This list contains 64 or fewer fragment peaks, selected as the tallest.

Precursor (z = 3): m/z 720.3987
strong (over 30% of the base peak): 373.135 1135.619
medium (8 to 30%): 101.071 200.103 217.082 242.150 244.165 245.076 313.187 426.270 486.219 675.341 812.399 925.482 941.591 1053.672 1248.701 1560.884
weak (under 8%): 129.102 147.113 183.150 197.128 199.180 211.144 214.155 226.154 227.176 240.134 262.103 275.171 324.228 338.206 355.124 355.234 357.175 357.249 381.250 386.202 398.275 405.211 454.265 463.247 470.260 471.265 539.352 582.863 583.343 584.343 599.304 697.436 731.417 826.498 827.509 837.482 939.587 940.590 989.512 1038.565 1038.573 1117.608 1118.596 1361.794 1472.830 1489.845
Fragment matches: 1135.619 (y11), 373.135 (b3), 313.187 (internal-LAQ), 812.399 (y8), 1248.701 (y12), 675.341 (y7), 245.076 (b2), 101.071 (Q immonium), 200.103 (internal-AQ), 486.219 (b4), 242.150 (internal-QI), 426.270 (internal-QILA), 217.082 (a2), 925.482 (y9), 1560.884 (y15), 1472.830 (y14-NH3), 1118.596 (y11-NH3), 214.155 (internal-QI-CO), 355.234 (internal-QIL), 1361.794 (y13), 227.176 (internal-IL), 463.247 (y9 2+), 1117.608 (y11-H2O), 211.144 (internal-LP), 355.124 (b3-H2O), 837.482 (y16 2+), 199.180 (internal-IL-CO), 147.113 (y1), 1489.845 (y14), 129.102 (y1-H2O), 324.228 (internal-LLP), 405.211 (y4), 599.304 (b5), 1038.565 (y10), 183.150 (internal-LP-CO)
Hits:
- DEQILAQLLPLLHGNVNGSK [confident, 99%]
Calculated monoisotopic mass: 2158.1746 Da
Error: -0.2 ppm
Share of listed intensity explained: 76%
Cleavages seen: 14 of 19
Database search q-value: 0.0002
Order not shown by the fragments: D1-E2, G14-V16, N17-S19

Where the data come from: Proteins were digested with trypsin. Measurements were performed with Orbitrap Fusion Lumos as the instrument.